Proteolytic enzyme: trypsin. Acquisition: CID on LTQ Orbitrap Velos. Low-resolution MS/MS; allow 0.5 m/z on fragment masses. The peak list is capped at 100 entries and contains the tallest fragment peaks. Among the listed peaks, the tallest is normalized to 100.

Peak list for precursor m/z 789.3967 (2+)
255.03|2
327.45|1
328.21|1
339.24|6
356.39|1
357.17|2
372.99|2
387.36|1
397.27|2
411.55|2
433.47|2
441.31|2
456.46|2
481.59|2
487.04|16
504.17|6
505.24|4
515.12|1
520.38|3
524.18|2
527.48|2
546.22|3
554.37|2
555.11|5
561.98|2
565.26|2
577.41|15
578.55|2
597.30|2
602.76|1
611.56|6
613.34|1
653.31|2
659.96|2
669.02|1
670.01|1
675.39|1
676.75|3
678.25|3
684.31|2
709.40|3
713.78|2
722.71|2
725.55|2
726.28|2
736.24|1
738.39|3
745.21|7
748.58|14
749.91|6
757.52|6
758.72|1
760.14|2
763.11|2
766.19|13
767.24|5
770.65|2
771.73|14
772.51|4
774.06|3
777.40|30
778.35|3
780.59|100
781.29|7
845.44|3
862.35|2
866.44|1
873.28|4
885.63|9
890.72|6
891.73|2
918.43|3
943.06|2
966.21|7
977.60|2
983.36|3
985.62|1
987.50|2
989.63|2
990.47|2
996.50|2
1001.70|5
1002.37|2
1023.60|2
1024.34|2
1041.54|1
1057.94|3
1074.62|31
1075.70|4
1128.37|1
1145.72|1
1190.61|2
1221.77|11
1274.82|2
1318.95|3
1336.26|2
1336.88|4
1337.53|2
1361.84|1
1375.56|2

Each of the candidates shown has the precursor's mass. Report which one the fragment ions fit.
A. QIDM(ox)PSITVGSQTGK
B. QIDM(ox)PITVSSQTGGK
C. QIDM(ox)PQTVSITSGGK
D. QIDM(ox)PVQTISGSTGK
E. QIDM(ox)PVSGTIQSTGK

A, namely QIDM(ox)PSITVGSQTGK. For the b and y ions, the match counts are 17 for A, 12 for B, 11 for C, 10 for D and 10 for E.

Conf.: secure, 99%
Peak assignments:
433.47	y_4
520.38	y_5
577.41	y_6
777.40	y_8
890.72	y_9
1074.62	y_11
1221.77	y_12
611.56	y_12 2+
1336.88	y_13
357.17	b_3
504.17	b_4
1001.70	b_9
339.24	b_3-H2O
487.04	b_4-NH3
885.63	b_8-NH3
780.59	prec-H2O 2+
578.55	y_6 M+1
778.35	y_8 M+1
891.73	y_9 M+1
1075.70	y_11 M+1